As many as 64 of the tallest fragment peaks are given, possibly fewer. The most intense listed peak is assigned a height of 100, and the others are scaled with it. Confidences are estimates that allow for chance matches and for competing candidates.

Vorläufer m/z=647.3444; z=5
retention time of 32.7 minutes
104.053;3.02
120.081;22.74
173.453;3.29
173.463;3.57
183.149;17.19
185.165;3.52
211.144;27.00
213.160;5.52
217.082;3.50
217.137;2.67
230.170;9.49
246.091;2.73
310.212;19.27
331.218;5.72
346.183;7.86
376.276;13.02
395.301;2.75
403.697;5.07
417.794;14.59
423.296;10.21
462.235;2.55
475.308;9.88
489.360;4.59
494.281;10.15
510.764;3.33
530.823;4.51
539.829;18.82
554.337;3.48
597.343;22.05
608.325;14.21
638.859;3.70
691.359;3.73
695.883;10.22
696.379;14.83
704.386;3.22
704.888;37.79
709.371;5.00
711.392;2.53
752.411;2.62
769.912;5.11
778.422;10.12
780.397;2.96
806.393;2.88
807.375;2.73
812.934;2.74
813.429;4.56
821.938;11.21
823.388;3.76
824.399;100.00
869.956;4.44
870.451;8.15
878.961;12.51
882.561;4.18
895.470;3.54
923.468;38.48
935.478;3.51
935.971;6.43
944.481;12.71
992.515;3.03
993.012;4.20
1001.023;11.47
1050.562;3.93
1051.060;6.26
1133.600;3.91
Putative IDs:
1. [+229.1629]-TYNTDVPLVLMNSFNTDEDTK[+229.1629]K[+229.1629] - 0.99
Modifications: a TMT 6/10/11-plex tag on the N-terminus, a TMT 6/10/11-plex tag on K21 and a TMT 6/10/11-plex tag on K22
Calculated monoisotopic mass: 3231.6942 Da
Error: -2.6 ppm
Intensity explained: 91%
Protein match: UTP--glucose-1-phosphate uridylyltransferase (UGP2, Q16851)
Protein positions: 152-173
Observed mass: 3231.686 Da
Peaks accounted for:
824.399 b5
923.468 b6
704.888 y8++
211.144 internal-PL
120.081 imm. F
597.343 y6++
310.212 internal-VPL
539.829 y5++
183.149 internal-PL-CO
696.379 y8-NH3++
417.794 y3++
608.325 b3
376.276 y1
944.481 y12++
878.961 y11++
1001.023 y13++
821.938 y10++
695.883 y8-H2O++
423.296 internal-PLVL
494.281 b2
778.422 y9++
475.308 y4++
230.170 cleaved tag
870.451 y11-NH3++
935.971 y12-NH3++
1051.060 y14++ isotope
331.218 b1
213.160 internal-LV
769.912 y9-NH3++
709.371 b4
813.429 y10-NH3++
530.823 y5-H2O++
869.956 y11-H2O++
993.012 y13-NH3++ isotope
1050.562 y14++
1133.600 b8
691.359 b4-H2O
638.859 y7-H2O++
895.470 a6
185.165 internal-LV-CO
935.478 y12-H2O++
217.082 internal-TD
554.337 internal-PLVLM
992.515 y13-NH3++
104.053 imm. M
806.393 b5-H2O
812.934 y10-H2O++
246.091 internal-MN
807.375 b5-NH3

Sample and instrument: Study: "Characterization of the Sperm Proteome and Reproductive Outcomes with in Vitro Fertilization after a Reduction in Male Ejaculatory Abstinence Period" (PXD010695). Sample: Homo sapiens. Sperm proteins digested with trypsin; label-free LC-MS/MS proteomics and analysis of lysine modifications (trimethyl, butyryl, propionyl, malonyl). Experimental condition: material: sperm from semen; clinical group: normal. Protease: trypsin. Which instrument and fragmentation? Orbitrap Fusion and HCD.